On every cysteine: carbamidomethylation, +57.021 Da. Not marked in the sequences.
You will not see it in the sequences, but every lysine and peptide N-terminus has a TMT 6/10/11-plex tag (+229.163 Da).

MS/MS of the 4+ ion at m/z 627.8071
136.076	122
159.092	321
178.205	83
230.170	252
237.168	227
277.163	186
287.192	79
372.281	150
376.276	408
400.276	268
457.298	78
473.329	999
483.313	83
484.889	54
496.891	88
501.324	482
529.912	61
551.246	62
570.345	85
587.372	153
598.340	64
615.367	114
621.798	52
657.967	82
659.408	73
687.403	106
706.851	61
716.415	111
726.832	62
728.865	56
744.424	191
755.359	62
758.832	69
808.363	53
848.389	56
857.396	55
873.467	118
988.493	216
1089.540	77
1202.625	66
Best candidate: GITWGEDTLM(+15.99)EYLENPK plus a calcium ion in place of two protons (+37.947 Da), site not determined (good, 90%)
From protein: Cytochrome c, somatic (Cycs, P62897) | Protein positions: 57-73 | Protein's organism: Mus musculus | Observed mass: 2507.199 Da
Peak identities:
136.076: immonium Y
159.092: immonium W
230.170: cleaved tag
237.168: y2++
287.192: b1
372.281: a2
376.276: y1
400.276: b2
473.329: y2
483.313: b3-H2O
501.324: b3
570.345: y3-NH3
587.372: y3
659.408: a4
687.403: b4
716.415: y4
744.424: b5
873.467: b6
988.493: b7
1089.540: b8
1202.625: b9

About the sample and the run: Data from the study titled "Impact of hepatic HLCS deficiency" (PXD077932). Sample organism: Mus musculus. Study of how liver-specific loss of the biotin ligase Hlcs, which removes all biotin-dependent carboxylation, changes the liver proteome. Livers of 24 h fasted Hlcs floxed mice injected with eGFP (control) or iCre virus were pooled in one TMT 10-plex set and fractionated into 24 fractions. Experimental condition: run type: fraction series; material: liver; genotype: Hlcs floxed; time: 24 h fasted; tmt mix: eGFP-injected control and iCre-injected Hlcs liver knockout; fraction: 3. Enzyme used for proteolysis: trypsin. Acquired on Orbitrap Fusion Lumos with HCD.